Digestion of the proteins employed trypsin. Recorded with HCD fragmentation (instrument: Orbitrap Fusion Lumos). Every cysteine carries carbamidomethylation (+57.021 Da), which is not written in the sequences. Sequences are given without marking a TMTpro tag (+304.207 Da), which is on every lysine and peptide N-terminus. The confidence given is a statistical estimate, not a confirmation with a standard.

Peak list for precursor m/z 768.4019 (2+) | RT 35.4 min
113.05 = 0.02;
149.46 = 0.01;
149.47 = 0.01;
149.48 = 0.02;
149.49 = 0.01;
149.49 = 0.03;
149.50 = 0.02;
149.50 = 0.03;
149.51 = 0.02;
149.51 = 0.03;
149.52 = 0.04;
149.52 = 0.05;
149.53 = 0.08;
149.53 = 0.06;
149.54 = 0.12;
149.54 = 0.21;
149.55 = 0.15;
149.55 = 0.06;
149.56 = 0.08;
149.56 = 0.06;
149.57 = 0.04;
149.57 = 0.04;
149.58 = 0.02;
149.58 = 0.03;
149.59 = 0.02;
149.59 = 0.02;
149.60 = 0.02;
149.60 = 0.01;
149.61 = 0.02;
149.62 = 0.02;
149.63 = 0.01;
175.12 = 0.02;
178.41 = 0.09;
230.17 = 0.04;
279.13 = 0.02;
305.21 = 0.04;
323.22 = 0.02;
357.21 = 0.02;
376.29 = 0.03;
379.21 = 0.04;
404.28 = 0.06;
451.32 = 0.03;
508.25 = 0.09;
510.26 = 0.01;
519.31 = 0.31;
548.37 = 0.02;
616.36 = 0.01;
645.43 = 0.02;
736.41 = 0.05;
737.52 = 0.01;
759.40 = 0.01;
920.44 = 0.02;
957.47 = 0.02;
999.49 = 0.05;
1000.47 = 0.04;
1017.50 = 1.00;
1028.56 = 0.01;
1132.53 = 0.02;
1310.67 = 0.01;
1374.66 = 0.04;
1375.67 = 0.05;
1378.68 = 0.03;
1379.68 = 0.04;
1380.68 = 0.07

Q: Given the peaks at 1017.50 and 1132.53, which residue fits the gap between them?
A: For a gap of 115.03, the match is aspartate (D), with residue mass 115.03.

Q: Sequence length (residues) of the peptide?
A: 11 residues in total.

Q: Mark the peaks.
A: 175.12 y1 +R; 379.21 y3 +FG; 508.25 y4 +E; 920.44 y8; 1017.50 y9 +P; 1132.53 y10 +D; 404.28 b1 +V; 519.31 b2 +D; 616.36 b3 +P; 1028.56 b7; 999.49 y9-H2O; 1000.47 y9-NH3; 376.29 a1; 759.40 precursor-H2O++; 510.26 internal PPISD; 305.21 cleaved tag

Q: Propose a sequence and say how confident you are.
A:
1. VDPPISDEFGR | 0.99

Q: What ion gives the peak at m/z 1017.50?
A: m/z 1017.50 is y9: the last 9 residues (PPISDEFGR), charge 1+.

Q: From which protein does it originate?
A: La-related protein 1B (LARP1B, Q659C4), residues 848 to 858.

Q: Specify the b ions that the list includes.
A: b1, b2, b3 and b7.